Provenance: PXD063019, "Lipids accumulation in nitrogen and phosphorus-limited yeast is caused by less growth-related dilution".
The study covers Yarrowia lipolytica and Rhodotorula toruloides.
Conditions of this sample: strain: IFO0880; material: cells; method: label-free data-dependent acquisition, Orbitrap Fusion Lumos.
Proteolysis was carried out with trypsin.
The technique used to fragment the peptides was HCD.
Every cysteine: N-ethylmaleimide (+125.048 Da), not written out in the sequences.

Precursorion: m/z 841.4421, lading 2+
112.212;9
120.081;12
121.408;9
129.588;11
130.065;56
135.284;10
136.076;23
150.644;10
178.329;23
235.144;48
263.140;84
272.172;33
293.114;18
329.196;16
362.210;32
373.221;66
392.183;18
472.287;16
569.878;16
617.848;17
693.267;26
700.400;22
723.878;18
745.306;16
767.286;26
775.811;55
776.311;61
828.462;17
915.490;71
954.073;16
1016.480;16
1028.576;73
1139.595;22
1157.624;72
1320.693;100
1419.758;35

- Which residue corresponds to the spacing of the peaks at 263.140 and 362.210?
  The separation is 99.070, consistent with valine (V) at residue mass 99.068.

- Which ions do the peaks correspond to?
  272.172: y2
373.221: y3
472.287: y4
700.400: y6
828.462: y7
915.490: y8
1028.576: y9
1157.624: y10
1320.693: y11
1419.758: y12
263.140: b2
362.210: b3
1139.595: y10-H2O
235.144: a2
293.114: int. YE
392.183: int. VYE
136.076: immonium Y

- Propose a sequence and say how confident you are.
  #1 VYVYELSQDLVTPR: secure, 99%